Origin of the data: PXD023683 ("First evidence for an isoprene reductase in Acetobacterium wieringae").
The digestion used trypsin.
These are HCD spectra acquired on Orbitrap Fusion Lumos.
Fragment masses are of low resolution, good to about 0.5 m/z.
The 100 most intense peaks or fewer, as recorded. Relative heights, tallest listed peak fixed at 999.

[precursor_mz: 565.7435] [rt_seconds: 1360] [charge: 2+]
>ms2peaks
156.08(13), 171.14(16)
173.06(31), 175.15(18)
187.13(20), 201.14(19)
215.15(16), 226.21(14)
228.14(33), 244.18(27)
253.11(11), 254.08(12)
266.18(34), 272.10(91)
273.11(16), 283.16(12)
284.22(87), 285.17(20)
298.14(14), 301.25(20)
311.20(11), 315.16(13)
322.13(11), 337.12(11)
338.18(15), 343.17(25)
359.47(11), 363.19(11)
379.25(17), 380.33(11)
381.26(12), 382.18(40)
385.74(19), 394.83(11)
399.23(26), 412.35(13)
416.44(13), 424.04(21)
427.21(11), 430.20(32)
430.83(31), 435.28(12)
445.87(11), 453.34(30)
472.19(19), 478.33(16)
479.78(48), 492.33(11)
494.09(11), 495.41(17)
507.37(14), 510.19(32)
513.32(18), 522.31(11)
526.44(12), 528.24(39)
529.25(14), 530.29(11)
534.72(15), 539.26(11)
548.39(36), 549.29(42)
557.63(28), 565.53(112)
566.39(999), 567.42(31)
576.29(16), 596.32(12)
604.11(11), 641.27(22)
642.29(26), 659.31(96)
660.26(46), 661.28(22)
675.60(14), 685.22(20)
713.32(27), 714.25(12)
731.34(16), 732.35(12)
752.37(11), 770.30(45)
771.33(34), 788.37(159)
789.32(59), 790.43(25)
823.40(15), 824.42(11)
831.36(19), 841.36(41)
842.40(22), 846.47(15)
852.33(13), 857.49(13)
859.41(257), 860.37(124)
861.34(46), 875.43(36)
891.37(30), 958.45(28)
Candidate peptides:
#1 GDVAEMEDHK - 99%
Modified residues: none; Calculated monoisotopic mass: 1129.4710 Da; Bond coverage: 7 of 9; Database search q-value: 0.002; Termini: one end was not made by the enzyme
Fragment matches: 173.06: b2 | 244.18: a3 | 254.08: b3-18 | 266.18: y2-18 | 272.10: b3 | 284.22: y2 | 315.16: a4 | 343.17: b4 | 381.26: y3-18 | 382.18: y3-17 | 399.23: y3 | 430.20: y7(2+) | 472.19: b5 | 479.78: y8(2+) | 528.24: y4 | 529.25: y4+i | 641.27: y5-18 | 642.29: y5-17 | 659.31: y5 | 660.26: y5+i | 732.35: b7 | 770.30: y6-18 | 788.37: y6 | 789.32: y6+i | 841.36: y7-18 | 859.41: y7 | 860.37: y7+i | 958.45: y8